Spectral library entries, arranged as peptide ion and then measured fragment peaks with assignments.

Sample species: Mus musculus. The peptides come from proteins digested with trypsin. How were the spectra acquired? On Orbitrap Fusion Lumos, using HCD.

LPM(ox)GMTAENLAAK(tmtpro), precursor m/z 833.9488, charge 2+
BEGIN PEAKS
    110.071=7
    153.102=6
    173.149=4
    178.254=16
    178.264=55
    181.097=11
    183.149=14 (a2)
    205.064=7 (M(ox)G internal)
    211.144=10 (b2)
    221.165=5
    230.171=16
    238.119=13
    245.096=25 (PM(ox) internal)
    294.182=9 (b3-CH4SO)
    299.063=5
    302.118=25 (PM(ox)G internal)
    302.134=5 (TAE internal)
    305.215=14 (whole tag)
    319.143=6
    323.225=9
    336.106=5 (M(ox)GM internal)
    351.203=5 (b4-CH4SO)
    357.159=8
    369.159=13
    388.289=10
    405.163=13
    406.246=10
    415.202=14 (b4)
    433.158=20 (PM(ox)GM internal)
    450.320=5
    451.321=82 (y1)
    452.196=7
    470.208=6
    470.242=20
    516.196=9
    518.247=8
    522.358=83 (y2)
    523.235=6
    541.244=6
    555.299=4
    575.387=5 (y3-H2O)
    583.292=6 (b6-CH4SO)
    587.233=4
    593.395=100 (y3)
    626.334=4
    670.288=6
    706.480=34 (y4)
    734.293=4
    745.407=11 (y12-CH4SO(2+))
    777.405=6 (y12(2+))
    784.337=4
    801.947=5 (parent-CH4SO(2+))
    820.522=34 (y5)
    848.329=7
    897.416=9 (b9-CH4SO)
    931.552=9 (y6-H2O)
    949.567=35 (y6)
    961.415=6 (b9)
    1020.599=25 (y7)
    1121.649=26 (y8)
    1309.714=16 (y10)
    1329.672=5
    1392.755=8 (y11-CH4SO)
    1447.783=5
END PEAKS
How sure: almost certain, 98%

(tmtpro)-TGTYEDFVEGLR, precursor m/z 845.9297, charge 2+
BEGIN PEAKS
    120.080=11 (immonium F)
    136.075=8 (immonium Y)
    158.092=9 (y1-NH3)
    158.964=6
    175.119=25 (y1)
    178.254=20
    178.264=50
    199.143=9
    210.025=9
    213.087=20
    229.081=11
    230.171=23
    296.124=25
    305.214=22 (whole tag)
    314.135=21
    345.224=39 (y3)
    388.288=13
    406.262=12 (b1)
    451.320=52
    463.283=6 (b2)
    474.268=7 (y4)
    564.331=8 (b3)
    564.405=9
    565.362=18
    622.385=49
    633.356=7
    693.423=28
    710.390=6
    720.404=100 (y6)
    731.898=8
    744.901=7
    792.490=12
    804.430=7
    811.914=31
    823.920=9
    835.433=17 (y7)
    836.929=11 (parent-H2O(2+))
    888.950=17
    891.562=7
    918.462=7
    923.463=16
    932.464=6
    951.978=10
    959.990=6
    960.981=9
    964.975=15
    971.465=42 (b6)
    973.982=34
    982.991=21
    984.539=9
    1089.026=14
    1097.615=13
    1118.531=15 (b7)
    1130.547=20
    1139.550=8
    1217.602=10 (b8)
    1234.674=7
    1285.610=15 (y11)
    1461.704=9
    1516.724=13
    1530.723=27
    1532.737=13
    1533.736=49
    1534.734=51
END PEAKS
How sure: highly likely, 90%

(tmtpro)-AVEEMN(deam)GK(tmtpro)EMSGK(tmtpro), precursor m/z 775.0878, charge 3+
BEGIN PEAKS
    149.090=10
    149.098=14
    149.107=15
    149.116=16
    149.125=27
    149.134=45
    149.143=74
    149.154=82
    149.163=44
    149.172=27
    149.181=15
    149.190=10
    149.226=10
    175.119=17
    178.257=65
    178.267=30
    200.885=9
    204.619=12
    210.025=17
    211.709=12
    230.170=72
    232.176=18
    246.143=10
    287.365=11
    305.215=47 (whole tag)
    323.225=13
    348.256=22 (a1)
    376.252=73 (b1)
    388.286=12
    427.661=10
    451.319=32 (y1)
    475.320=46 (b2)
    490.330=13 (y2-H2O)
    508.341=28 (y2)
    551.755=13
    570.443=11
    595.375=28 (y3)
    604.363=31 (b3)
    672.894=100 (y7(2+))
    678.994=27
    691.377=12
    726.415=19 (y4)
    730.408=43 (y8(2+))
    733.406=42 (b4)
    736.658=12
    765.914=18
    769.091=19 (parent-H2O(3+))
    864.445=47 (b5)
    882.456=15
    924.971=19 (y11(2+))
    974.510=14 (y12(2+))
    979.476=99 (b6)
    1075.563=19
    1082.054=18
    1082.554=56
    1083.560=93
    1110.917=14
    1115.615=14
    1173.220=13
    1184.640=18
    1187.654=35
    1188.656=42
    1454.719=13
    1539.737=13
END PEAKS
How sure: almost certain, 99%

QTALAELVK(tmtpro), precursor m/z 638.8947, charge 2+
BEGIN PEAKS
    101.071=5 (a1)
    102.055=4 (immonium E)
    136.076=8
    140.071=5
    149.144=7
    149.155=6
    157.134=4 (AL-CO internal)
    173.092=4 (TA internal)
    175.119=5
    178.260=8
    184.108=5
    185.092=7
    185.129=6 (AL internal)
    201.087=9 (AE internal)
    202.119=7 (a2)
    210.026=5
    212.103=16 (b2-H2O)
    213.087=6 (b2-NH3)
    230.114=35 (b2)
    230.170=10
    238.119=5
    265.130=7
    266.114=7
    283.140=22 (b3-H2O)
    284.125=5 (b3-NH3)
    286.176=5 (TAL internal)
    301.151=26 (b3)
    305.215=8 (whole tag)
    314.171=9 (LAE internal)
    323.225=7
    357.215=5 (TALA internal)
    365.226=6
    368.230=6
    369.214=17
    381.212=9
    388.288=6
    396.224=15 (b4-H2O)
    397.208=23 (b4-NH3)
    414.235=7 (b4)
    418.299=10
    426.213=4
    451.320=100 (y1)
    467.262=7 (b5-H2O)
    468.246=18 (b5-NH3)
    534.971=5
    546.359=8
    547.247=4
    550.389=82 (y2)
    596.304=11 (b6-H2O)
    597.287=5 (b6-NH3)
    614.315=4 (b6)
    629.892=12 (parent-H2O(2+))
    663.473=47 (y3)
    675.401=20
    676.292=6
    709.387=6 (b7-H2O)
    774.504=9 (y4-H2O)
    788.488=4
    792.516=49 (y4)
    839.358=5
    863.553=50 (y5)
    976.637=13 (y6)
    997.421=6
    1047.676=9 (y7)
END PEAKS
How sure: almost certain, 99%

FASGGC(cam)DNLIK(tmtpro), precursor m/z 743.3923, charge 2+
BEGIN PEAKS
    110.071=3
    120.081=18 (immonium F)
    173.095=5
    175.119=8
    178.257=18
    178.267=8
    191.118=9 (a2)
    212.139=3
    219.113=11 (b2)
    230.170=18
    246.132=3
    264.143=21
    275.081=5 (GGC(cam) internal)
    299.062=3
    305.215=13 (whole tag)
    306.144=2 (b3)
    311.126=4
    319.194=3
    321.210=70
    323.225=24
    343.161=3 (DNL internal)
    352.199=3
    362.112=3 (SGGC(cam) internal)
    368.119=2
    388.288=6
    390.108=8 (C(cam)DN internal)
    392.193=3
    397.485=2
    450.317=4
    451.320=100 (y1)
    451.357=3
    457.210=3
    459.130=4
    477.140=6
    482.309=11
    487.125=4
    564.405=76 (y2)
    574.156=8
    584.342=3
    591.185=3
    610.326=12
    615.377=3
    627.185=3
    677.489=20 (y3)
    686.255=4
    687.242=3
    704.272=4
    710.960=3
    711.465=12
    725.220=14
    729.445=3
    734.418=3
    737.397=3
    791.529=13 (y4)
    850.573=2
    906.560=11 (y5)
    1003.425=4
    1004.424=6
    1066.585=4 (y6)
    1123.622=3
    1266.797=5
    1328.554=3
    1329.548=9
    1331.609=3
END PEAKS
How sure: almost certain, 99%

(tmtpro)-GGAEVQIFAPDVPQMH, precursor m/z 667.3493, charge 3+
BEGIN PEAKS
    101.071=8 (immonium Q)
    120.081=15 (immonium F)
    156.077=10 (y1)
    159.092=25
    167.055=7
    175.119=4
    178.256=6
    178.266=6
    213.087=11 (PD internal)
    225.043=6
    226.119=18 (PQ internal)
    228.134=11 (VQ internal)
    239.095=9
    261.160=4 (IF internal)
    285.010=5
    287.117=18 (y2)
    299.062=5
    310.172=5
    312.155=7 (PDV internal)
    323.225=5
    344.185=3
    353.190=3
    355.070=12
    357.159=13 (PQM internal)
    359.028=56
    359.706=24
    388.710=4
    412.192=7 (y7(2+))
    418.995=3
    419.258=4 (b2)
    423.736=5
    429.089=7
    434.256=4
    446.272=4
    480.278=4
    490.295=14 (b3)
    494.218=3 (y4-H2O)
    512.229=61 (y4)
    517.309=5
    537.265=4 (PDVPQ internal)
    591.342=5 (a4)
    604.341=12
    611.297=15 (y5)
    618.336=7
    619.337=100 (b4)
    690.413=4 (a5)
    703.410=10
    705.367=4
    718.406=39 (b5)
    723.387=7
    794.422=21
    818.470=5 (a6)
    823.377=25 (y7)
    832.454=7
    845.459=3
    846.465=60 (b6)
    893.490=16
    894.413=4 (y8)
    919.484=11
    920.488=12
    959.550=9 (b7)
    1041.484=8 (y9)
    1105.559=5
    1106.565=8
END PEAKS
How sure: almost certain, 99%